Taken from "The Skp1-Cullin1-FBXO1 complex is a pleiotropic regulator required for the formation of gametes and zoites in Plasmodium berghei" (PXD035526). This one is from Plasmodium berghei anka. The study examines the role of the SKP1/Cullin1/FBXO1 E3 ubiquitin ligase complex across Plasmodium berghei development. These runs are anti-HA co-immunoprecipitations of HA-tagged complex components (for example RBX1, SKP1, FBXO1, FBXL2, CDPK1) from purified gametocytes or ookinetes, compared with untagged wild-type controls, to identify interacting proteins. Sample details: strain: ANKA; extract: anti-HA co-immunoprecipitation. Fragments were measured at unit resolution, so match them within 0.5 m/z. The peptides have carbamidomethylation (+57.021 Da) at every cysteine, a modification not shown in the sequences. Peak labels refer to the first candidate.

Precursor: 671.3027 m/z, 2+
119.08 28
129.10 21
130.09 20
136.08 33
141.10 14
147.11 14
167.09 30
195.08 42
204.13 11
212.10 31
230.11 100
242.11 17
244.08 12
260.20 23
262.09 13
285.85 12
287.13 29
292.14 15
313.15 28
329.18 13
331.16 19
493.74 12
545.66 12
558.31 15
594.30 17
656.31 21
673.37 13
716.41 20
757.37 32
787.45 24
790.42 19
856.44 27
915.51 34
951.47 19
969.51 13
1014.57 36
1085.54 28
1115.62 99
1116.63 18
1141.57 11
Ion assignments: 147.11 -> y1 +K, 260.20 -> y2 +I, 230.11 -> b2 +ND, 673.37 -> b6, 787.45 -> b7 +N, 129.10 -> y1-H2O, 242.11 -> y2-H2O, 1014.57 -> y9-H3PO4, 212.10 -> b2-H2O, 656.31 -> b6-NH3, 856.44 -> b8-H3PO4, 558.31 -> a5
Best hit: NDN[Deamidated]KLSNS[Phospho]QIK (weak) / NDNKLSN[Deamidated]S[Phospho]QIK (very weak) / NDNKLSNS[Phospho]Q[Deamidated]IK (very weak)
The peaks do not settle the modification site.
Measured neutral mass: 1340.591 Da